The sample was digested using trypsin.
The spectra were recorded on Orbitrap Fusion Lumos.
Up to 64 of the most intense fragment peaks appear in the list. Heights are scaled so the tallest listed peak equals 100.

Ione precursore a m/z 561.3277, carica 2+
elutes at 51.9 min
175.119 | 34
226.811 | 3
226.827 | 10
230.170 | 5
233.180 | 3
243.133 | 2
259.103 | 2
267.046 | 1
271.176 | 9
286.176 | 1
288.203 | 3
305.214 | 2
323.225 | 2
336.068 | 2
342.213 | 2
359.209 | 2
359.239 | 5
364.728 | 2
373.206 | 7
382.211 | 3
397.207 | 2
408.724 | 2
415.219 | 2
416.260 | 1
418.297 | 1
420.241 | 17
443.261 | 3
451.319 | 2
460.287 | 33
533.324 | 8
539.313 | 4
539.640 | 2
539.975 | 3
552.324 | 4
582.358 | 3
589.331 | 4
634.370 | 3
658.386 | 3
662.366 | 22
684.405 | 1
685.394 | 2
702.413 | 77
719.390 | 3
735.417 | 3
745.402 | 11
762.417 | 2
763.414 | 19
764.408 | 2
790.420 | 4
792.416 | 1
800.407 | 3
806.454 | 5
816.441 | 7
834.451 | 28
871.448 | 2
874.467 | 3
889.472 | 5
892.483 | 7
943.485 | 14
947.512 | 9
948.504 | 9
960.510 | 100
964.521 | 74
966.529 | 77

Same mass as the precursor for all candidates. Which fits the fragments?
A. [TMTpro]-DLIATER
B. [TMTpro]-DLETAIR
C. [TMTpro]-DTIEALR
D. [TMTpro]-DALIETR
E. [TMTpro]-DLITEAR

B = [TMTpro]-DLETAIR.

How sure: 85%
Alternatives: [TMTpro]-DIETAIR - 10%
Identified fragments (first sequence):
m/z 175.12: y1
m/z 243.13: int. LE
m/z 271.18: y2-NH3
m/z 286.18: int. TAI
m/z 288.20: y2
m/z 305.21: intact tag
m/z 342.21: y3-NH3
m/z 359.24: y3
m/z 415.22: int. LETA
m/z 420.24: b1
m/z 443.26: y4-NH3
m/z 460.29: y4
m/z 533.32: b2
m/z 552.32: parent-H2O^2
m/z 589.33: y5
m/z 634.37: a3
m/z 662.37: b3
m/z 684.41: y6-H2O
m/z 702.41: y6
m/z 735.42: a4
m/z 745.40: b4-H2O
m/z 763.41: b4
m/z 806.45: a5
m/z 816.44: b5-H2O
m/z 834.45: b5